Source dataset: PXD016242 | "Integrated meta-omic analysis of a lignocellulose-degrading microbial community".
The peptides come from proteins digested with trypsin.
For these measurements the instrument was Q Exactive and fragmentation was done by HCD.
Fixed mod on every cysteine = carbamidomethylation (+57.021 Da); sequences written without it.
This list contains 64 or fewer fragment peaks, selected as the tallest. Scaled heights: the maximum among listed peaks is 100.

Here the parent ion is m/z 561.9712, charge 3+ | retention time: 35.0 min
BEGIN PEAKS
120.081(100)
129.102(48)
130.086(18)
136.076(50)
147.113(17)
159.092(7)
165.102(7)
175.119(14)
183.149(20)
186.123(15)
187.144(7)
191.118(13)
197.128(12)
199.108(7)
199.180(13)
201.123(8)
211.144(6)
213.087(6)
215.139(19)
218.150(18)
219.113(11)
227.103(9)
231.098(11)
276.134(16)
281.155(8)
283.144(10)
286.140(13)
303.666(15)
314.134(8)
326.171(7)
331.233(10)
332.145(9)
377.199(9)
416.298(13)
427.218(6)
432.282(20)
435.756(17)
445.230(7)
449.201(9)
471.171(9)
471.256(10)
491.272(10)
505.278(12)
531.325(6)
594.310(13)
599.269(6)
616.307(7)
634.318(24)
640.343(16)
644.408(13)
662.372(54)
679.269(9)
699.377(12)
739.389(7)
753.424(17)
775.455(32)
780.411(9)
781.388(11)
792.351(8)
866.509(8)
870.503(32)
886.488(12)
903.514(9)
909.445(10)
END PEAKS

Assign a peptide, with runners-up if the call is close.
- GKN[Deamidated]GLYFQITETLAK: 0.95

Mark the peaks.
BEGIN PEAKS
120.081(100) F immonium
129.102(48) y1-H2O
130.086(18) y1-NH3
136.076(50) Y immonium
147.113(17) y1
159.092(7) ?
165.102(7) ?
175.119(14) ?
183.149(20) ?
186.123(15) b2
187.144(7) internal IT-CO
191.118(13) ?
197.128(12) internal IT-H2O
199.108(7) ?
199.180(13) ?
201.123(8) y2-NH3
211.144(6) ?
213.087(6) internal TE-H2O
215.139(19) internal IT
218.150(18) y2
219.113(11) ?
227.103(9) ?
231.098(11) internal TE
276.134(16) internal FQ
281.155(8) ?
283.144(10) ?
286.140(13) internal N[Deamidated]GL
303.666(15) ?
314.134(8) internal TET-H2O
326.171(7) ?
331.233(10) y3
332.145(9) internal TET
377.199(9) ?
416.298(13) ?
427.218(6) ?
432.282(20) y4
435.756(17) ?
445.230(7) internal ITET
449.201(9) internal N[Deamidated]GLY
471.171(9) ?
471.256(10) b5
491.272(10) ?
505.278(12) ?
531.325(6) ?
594.310(13) ?
599.269(6) ?
616.307(7) b6-H2O
634.318(24) b6
640.343(16) ?
644.408(13) ?
662.372(54) y6
679.269(9) ?
699.377(12) ?
739.389(7) ?
753.424(17) ?
775.455(32) y7
780.411(9) ?
781.388(11) b7
792.351(8) ?
866.509(8) ?
870.503(32) ?
886.488(12) y8-NH3
903.514(9) y8
909.445(10) b8
END PEAKS

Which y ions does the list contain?
y1, y2, y3, y4, y6, y7 and y8.